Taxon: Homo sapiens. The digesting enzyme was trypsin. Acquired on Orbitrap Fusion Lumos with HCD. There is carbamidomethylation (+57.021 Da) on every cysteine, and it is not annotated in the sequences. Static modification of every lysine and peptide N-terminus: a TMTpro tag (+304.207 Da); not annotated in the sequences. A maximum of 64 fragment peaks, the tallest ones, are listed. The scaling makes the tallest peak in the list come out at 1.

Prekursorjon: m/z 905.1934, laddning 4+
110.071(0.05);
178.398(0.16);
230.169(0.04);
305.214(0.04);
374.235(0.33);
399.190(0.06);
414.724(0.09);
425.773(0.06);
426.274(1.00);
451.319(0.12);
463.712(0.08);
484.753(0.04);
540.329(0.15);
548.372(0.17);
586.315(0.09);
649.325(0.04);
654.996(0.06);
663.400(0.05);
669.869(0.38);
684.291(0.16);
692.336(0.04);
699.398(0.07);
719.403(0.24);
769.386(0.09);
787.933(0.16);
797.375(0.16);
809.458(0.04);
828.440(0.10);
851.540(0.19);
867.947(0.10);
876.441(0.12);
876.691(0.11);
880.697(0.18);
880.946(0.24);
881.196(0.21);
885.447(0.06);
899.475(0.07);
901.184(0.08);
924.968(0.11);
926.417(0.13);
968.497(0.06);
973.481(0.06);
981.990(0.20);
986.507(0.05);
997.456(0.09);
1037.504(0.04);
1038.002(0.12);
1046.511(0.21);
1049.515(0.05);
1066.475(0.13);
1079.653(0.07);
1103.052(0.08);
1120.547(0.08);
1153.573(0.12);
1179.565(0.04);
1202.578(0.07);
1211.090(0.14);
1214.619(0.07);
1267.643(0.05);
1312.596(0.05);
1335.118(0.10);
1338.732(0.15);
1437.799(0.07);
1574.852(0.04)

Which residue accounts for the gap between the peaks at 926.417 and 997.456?
The two peaks differ by 71.039; this matches alanine (A), residue mass 71.037.

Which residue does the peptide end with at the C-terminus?
The residue is lysine (K).

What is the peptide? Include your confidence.
  S[Phospho]PDLEASLDTLENNCHVGSDIDFRPK (secure, 99%)

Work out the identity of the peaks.
m/z 426.274: y4^2+
m/z 669.869: y9^2+
m/z 719.403: y10^2+
m/z 880.946: precursor-H3PO4^4+ M+1
m/z 881.196: precursor-H3PO4^4+ M+2
m/z 1046.511: y15^2+
m/z 981.990: y14^2+
m/z 851.540: y4
m/z 880.697: precursor-H3PO4^4+
m/z 548.372: y2
m/z 787.933: y11^2+
m/z 797.375: b4
m/z 684.291: b3
m/z 1338.732: y9
m/z 540.329: y6^2+
m/z 1211.090: y18^2+
m/z 926.417: b5
m/z 1066.475: b7-H2O
m/z 1153.573: y17^2+
m/z 451.319: y1
m/z 1038.002: y15-NH3^2+
m/z 924.968: y13^2+
m/z 867.947: y12^2+
m/z 828.440: b5-H3PO4
m/z 1335.118: b22-H3PO4^2+
m/z 586.315: b3-H3PO4
m/z 997.456: b6
m/z 769.386: y17^3+
m/z 1103.052: y16^2+
m/z 699.398: b4-H3PO4
m/z 1437.799: y10
m/z 1202.578: y18-NH3^2+
m/z 899.475: b6-H3PO4
m/z 1079.653: y6
m/z 1214.619: b9-H3PO4
m/z 654.996: y14^3+
m/z 973.481: y14-NH3^2+
m/z 1312.596: b9
m/z 1049.515: y25^3+
m/z 1267.643: y19^2+
m/z 110.071: imm H
m/z 986.507: b7-H3PO4
m/z 1179.565: b8-H2O
m/z 1037.504: y15-H2O^2+
m/z 305.214: whole tag
m/z 1574.852: y11